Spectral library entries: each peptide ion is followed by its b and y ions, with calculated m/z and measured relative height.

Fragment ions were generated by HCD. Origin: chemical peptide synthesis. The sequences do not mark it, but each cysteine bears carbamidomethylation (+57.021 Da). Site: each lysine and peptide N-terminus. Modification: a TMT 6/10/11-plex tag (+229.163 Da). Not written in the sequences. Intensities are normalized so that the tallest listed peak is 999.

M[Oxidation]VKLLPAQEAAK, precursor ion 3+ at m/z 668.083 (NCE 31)
#1 [376.276,140] y1
#2 [377.206,40] b1
#3 [388.229,20] y5^2+
#4 [417.270,40] b3^2+
#5 [447.313,200] y2
#6 [472.274,200] y7^2+
#7 [473.812,220] b4^2+
#8 [476.274,20] b2
#9 [518.350,280] y3
#10 [528.816,20] y8^2+
#11 [530.354,999] b5^2+
#12 [578.880,30] b6^2+
#13 [614.399,130] b7^2+
#14 [678.428,130] b8^2+
#15 [742.949,150] b9^2+
#16 [763.987,40] y10^2+
#17 [775.451,130] y5
#18 [778.468,60] b10^2+
#19 [813.521,50] y11^2+
#20 [833.532,10] b3
#21 [846.488,100] y6
#22 [943.541,989] y7
#23 [946.616,50] b4
#24 [1056.625,50] y8
#25 [1059.700,130] b5
#26 [1169.709,30] y9

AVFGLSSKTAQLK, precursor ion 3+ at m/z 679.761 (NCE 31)
#1 [301.207,500] b1
#2 [376.276,500] y1
#3 [400.276,500] b2
#4 [489.360,166] y2
#5 [547.344,166] b3
#6 [617.418,500] y3
#7 [624.889,333] b8^2+
#8 [660.916,333] y8^2+
#9 [675.413,333] b9^2+
#10 [688.456,166] y4
#11 [710.932,333] b10^2+
#12 [717.450,333] b5
#13 [745.969,500] y10^2+
#14 [774.961,500] b11^2+
#15 [789.503,333] y5
#16 [819.503,999] y11^2+
#17 [831.503,333] b12^2+
#18 [869.037,666] y12^2+

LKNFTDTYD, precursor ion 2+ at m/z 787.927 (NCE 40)
#1 [297.108,70] y2
#2 [343.254,180] b1
#3 [481.315,160] b4^2+
#4 [531.839,100] b5^2+
#5 [589.353,999] b6^2+
#6 [639.877,100] b7^2+
#7 [700.512,30] b2
#8 [721.408,20] b8^2+
#9 [814.555,70] b3
#10 [1177.698,60] b6

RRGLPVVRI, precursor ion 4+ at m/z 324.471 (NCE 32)
#1 [132.102,11] y1
#2 [181.462,79] b2^3+
#3 [193.639,22] b1^2+
#4 [200.469,471] b3^3+
#5 [238.164,281] b4^3+
#6 [270.515,730] b5^3+
#7 [271.690,56] b2^2+
#8 [288.203,225] y2
#9 [300.201,292] b3^2+
#10 [303.538,79] b6^3+
#11 [303.871,22] y8^3+
#12 [336.561,11] b7^3+
#13 [356.743,157] b4^2+
#14 [386.271,22] b1
#15 [387.271,999] y3
#16 [405.269,123] b5^2+
#17 [454.803,168] b6^2+
#18 [455.303,90] y8^2+
#19 [486.340,314] y4
#20 [504.337,45] b7^2+
#21 [583.393,202] y5
#22 [696.477,34] y6

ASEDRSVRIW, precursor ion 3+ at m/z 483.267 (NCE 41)
#1 [205.097,420] y1
#2 [301.207,659] b1
#3 [318.181,80] y2
#4 [388.239,999] b2
#5 [394.709,390] b5^2+
#6 [408.746,460] y6^2+
#7 [438.225,330] b6^2+
#8 [466.259,410] y7^2+
#9 [487.759,370] b7^2+
#10 [517.282,989] b3
#11 [565.809,60] b8^2+
#12 [573.351,380] y4
#13 [632.309,859] b4
#14 [660.383,939] y5
#15 [974.510,90] b7

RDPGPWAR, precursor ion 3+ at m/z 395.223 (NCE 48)
#1 [175.119,999] y1
#2 [193.639,829] b1^2+
#3 [246.156,260] y2
#4 [251.153,430] b2^2+
#5 [265.148,30] y4^2+
#6 [299.679,50] b3^2+
#7 [328.190,310] b4^2+
#8 [376.716,110] b5^2+
#9 [386.271,90] b1
#10 [432.235,360] y3
#11 [469.756,10] b6^2+
#12 [501.298,40] b2
#13 [529.288,250] y4
#14 [586.310,160] y5
#15 [655.372,50] b4
#16 [683.362,220] y6

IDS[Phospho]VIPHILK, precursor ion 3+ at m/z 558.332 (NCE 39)
#1 [343.254,90] b1
#2 [370.255,290] y4^2+
#3 [376.276,420] y1
#4 [418.781,300] y5^2+
#5 [458.281,160] b2
#6 [475.323,20] y6^2+
#7 [489.360,999] y2
#8 [536.276,40] b7^2+
#9 [602.444,739] y3
#10 [724.348,20] b4
#11 [836.556,140] y5
#12 [837.432,140] b5